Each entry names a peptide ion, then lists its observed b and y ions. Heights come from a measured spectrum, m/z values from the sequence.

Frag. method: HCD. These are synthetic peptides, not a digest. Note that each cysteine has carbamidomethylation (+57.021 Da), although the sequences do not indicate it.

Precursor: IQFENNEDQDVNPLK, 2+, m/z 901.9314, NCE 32
147.113 20 y1
242.150 100 b2
260.197 8 y2
357.250 73 y3
389.218 15 b3
471.293 42 y4
518.261 4 b4
570.361 20 y5
632.304 4 b5
643.305 3 y11^2
685.388 19 y6
813.446 18 y7
875.389 5 b7
928.473 25 y8
1057.516 18 y9
1171.559 20 y10
1285.602 31 y11
1414.645 23 y12
1561.713 41 y13

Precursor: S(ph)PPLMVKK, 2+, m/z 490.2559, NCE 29
147.113 24 y1
265.058 2 b2
275.208 9 y2
358.230 16 y6^2
374.276 6 y3
406.757 55 y7^2
505.317 11 y4
618.401 38 y5
715.453 100 y6
812.506 2 y7

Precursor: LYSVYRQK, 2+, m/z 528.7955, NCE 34
147.113 8 y1
275.171 1 y2
277.155 12 b2
347.206 2 y5^2
364.187 5 b3
390.722 7 y6^2
431.272 4 y3
463.255 2 b4
472.253 12 y7^2
594.336 23 y4
693.404 15 y5
780.436 100 y6
782.420 1 b6
943.500 22 y7

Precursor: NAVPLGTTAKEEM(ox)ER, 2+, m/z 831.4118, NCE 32
175.119 3 y1
186.087 36 b2
285.156 41 b3
382.208 2 b4
451.197 1 y3
580.240 2 y4
584.269 6 y10^2
640.811 3 y11^2
689.338 100 y12^2
709.282 3 y5
738.872 11 y13^2
774.390 2 y14^2
837.377 4 y6
908.414 4 y7
1009.462 4 y8
1110.510 3 y9
1167.531 8 y10
1280.615 3 y11
1377.668 60 y12
1476.736 2 y13

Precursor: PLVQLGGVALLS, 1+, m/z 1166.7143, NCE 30
211.144 50 b2
310.213 44 b3
438.271 100 b4
551.355 63 b5
608.377 15 b6
665.398 49 b7
764.466 55 b8
835.504 80 b9
948.588 35 b10
1061.672 16 b11

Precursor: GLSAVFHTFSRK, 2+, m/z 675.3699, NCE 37
147.113 51 y1
171.113 56 b2
258.145 60 b3
329.182 23 b4
388.214 21 y6^2
428.250 8 b5
461.748 14 y7^2
511.283 15 y8^2
537.314 22 y4
590.317 9 y10^2
638.362 57 y5
775.421 78 y6
922.489 100 y7
1021.558 37 y8
1092.595 15 y9
1179.627 28 y10